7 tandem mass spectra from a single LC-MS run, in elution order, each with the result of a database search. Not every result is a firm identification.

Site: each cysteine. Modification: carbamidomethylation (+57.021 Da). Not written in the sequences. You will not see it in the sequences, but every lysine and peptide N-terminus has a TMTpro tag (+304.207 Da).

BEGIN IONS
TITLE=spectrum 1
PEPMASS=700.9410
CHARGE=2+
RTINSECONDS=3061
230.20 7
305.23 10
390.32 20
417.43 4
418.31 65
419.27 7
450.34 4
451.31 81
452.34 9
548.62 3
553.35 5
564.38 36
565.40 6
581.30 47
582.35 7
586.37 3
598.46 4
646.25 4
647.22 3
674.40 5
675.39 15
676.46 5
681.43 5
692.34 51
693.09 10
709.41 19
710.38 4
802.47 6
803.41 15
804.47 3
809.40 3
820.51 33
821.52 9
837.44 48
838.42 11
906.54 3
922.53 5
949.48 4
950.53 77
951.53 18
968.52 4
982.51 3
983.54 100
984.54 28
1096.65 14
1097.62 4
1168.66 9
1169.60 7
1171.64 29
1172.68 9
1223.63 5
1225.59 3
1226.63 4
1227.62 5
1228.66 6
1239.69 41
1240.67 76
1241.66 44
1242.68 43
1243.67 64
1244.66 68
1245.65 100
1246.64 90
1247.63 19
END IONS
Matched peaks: 451.31 -> y_1, 564.38 -> y_2, 820.51 -> y_5, 983.54 -> y_6, 418.31 -> b_1, 581.30 -> b_2, 709.41 -> b_4, 837.44 -> b_5, 950.53 -> b_6, 674.40 -> y_3-H2O, 675.39 -> y_3-NH3, 802.47 -> y_5-H2O, 803.41 -> y_5-NH3, 390.32 -> a_1, 553.35 -> a_2, 681.43 -> a_4, 809.40 -> a_5, 922.53 -> a_6, 419.27 -> b_1 13C, 452.34 -> y_1 13C, 565.40 -> y_2 13C, 582.35 -> b_2 13C, 676.46 -> y_3-NH3 13C, 710.38 -> b_4 13C, 804.47 -> y_5-NH3 13C, 821.52 -> y_5 13C, 838.42 -> b_5 13C, 951.53 -> b_6 13C, 984.54 -> y_6 13C
Suggested sequence: LYGAQIK
ID confidence: 0.75
Alternatives: something else (prob. 0.25)
Measured neutral mass: 1399.867 Da

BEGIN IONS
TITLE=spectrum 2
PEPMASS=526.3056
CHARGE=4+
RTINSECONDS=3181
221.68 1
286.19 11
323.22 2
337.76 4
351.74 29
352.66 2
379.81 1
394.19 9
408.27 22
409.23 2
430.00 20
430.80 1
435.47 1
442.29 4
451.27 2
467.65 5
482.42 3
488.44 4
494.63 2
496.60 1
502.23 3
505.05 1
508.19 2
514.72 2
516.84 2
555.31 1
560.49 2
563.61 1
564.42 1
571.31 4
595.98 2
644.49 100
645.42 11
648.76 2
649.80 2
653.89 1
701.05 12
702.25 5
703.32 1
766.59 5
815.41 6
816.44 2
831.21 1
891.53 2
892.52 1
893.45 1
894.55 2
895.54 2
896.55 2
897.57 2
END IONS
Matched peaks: no assignments
Suggested sequence: no peptide assigned
Measured neutral mass: 2101.193 Da

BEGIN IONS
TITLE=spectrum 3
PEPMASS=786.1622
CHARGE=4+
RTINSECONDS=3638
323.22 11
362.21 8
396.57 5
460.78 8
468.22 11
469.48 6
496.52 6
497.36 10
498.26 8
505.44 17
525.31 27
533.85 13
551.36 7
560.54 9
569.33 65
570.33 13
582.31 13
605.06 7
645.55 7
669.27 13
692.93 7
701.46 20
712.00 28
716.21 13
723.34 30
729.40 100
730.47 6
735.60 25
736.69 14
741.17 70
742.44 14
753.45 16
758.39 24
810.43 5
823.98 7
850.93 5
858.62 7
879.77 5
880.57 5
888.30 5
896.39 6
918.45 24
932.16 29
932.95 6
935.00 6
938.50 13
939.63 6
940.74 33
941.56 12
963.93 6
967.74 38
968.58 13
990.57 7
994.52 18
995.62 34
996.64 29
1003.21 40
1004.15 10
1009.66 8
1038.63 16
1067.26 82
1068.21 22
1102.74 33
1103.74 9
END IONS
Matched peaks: no assignments
Suggested sequence: no confident match
Measured neutral mass: 3140.620 Da

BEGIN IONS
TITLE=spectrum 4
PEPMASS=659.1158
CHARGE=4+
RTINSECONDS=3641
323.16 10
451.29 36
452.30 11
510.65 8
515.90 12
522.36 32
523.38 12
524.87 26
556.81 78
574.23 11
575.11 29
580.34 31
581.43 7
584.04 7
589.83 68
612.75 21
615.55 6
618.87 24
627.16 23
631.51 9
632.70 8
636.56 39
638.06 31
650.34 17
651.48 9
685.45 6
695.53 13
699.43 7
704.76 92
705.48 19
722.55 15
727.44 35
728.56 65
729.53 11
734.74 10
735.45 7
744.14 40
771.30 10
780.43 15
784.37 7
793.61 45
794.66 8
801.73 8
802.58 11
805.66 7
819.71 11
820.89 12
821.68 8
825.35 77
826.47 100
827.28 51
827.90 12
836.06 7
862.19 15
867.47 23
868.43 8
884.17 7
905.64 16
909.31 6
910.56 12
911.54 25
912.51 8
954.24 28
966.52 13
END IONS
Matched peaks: no assignments
Suggested sequence: unidentified
Measured neutral mass: 2632.434 Da

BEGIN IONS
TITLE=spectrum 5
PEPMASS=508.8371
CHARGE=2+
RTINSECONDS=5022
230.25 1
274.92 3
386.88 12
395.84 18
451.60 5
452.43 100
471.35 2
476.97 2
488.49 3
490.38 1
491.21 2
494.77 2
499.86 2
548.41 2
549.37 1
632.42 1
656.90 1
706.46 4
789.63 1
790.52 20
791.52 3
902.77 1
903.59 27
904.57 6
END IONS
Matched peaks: no assignments
Suggested sequence: unknown
Measured neutral mass: 1015.660 Da

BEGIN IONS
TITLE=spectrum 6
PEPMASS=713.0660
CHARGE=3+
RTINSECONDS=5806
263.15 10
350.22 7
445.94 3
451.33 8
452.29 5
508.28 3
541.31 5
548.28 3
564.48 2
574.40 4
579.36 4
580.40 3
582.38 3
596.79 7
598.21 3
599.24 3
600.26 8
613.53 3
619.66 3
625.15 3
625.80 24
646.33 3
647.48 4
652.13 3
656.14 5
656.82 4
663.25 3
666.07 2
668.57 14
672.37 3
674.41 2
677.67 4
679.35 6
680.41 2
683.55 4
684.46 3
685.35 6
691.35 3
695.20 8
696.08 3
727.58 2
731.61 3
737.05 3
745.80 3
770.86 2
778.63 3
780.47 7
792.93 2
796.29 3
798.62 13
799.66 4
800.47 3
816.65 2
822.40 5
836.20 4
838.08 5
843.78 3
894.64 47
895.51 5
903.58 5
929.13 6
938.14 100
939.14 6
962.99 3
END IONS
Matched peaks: no assignments
Suggested sequence: no confident match
Measured neutral mass: 2136.176 Da

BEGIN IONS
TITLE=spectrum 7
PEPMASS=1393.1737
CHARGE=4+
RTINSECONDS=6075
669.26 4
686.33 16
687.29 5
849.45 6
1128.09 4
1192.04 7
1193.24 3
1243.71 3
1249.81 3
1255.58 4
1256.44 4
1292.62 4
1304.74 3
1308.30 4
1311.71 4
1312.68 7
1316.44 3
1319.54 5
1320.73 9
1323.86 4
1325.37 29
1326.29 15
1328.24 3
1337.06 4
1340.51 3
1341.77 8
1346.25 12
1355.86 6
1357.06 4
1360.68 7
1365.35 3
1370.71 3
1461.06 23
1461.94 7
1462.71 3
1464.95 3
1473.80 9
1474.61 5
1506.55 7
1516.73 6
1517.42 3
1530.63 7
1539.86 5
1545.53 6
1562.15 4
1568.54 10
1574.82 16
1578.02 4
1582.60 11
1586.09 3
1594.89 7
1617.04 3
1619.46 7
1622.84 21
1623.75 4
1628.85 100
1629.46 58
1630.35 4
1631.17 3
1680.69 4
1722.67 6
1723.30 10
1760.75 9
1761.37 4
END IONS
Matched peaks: no assignments
Suggested sequence: no reliable match
Measured neutral mass: 5568.666 Da

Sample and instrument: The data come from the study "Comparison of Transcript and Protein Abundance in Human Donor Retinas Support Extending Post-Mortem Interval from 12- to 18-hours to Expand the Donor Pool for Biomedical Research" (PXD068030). The sample was sourced from Homo sapiens. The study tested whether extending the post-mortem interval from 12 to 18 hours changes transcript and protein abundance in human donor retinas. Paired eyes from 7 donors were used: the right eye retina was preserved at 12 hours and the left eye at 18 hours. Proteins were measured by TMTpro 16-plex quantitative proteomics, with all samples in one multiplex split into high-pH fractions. Experimental condition: material: retina (macular punch inferior to fovea); mixed in multiplex: post-mortem interval 12 h and 18 h, 7 donors; fraction: high pH fraction 33% acetonitrile. Proteins were digested with trypsin. Instrument = Orbitrap Eclipse; fragmentation = CID. Fragment m/z values are accurate only to about 0.5.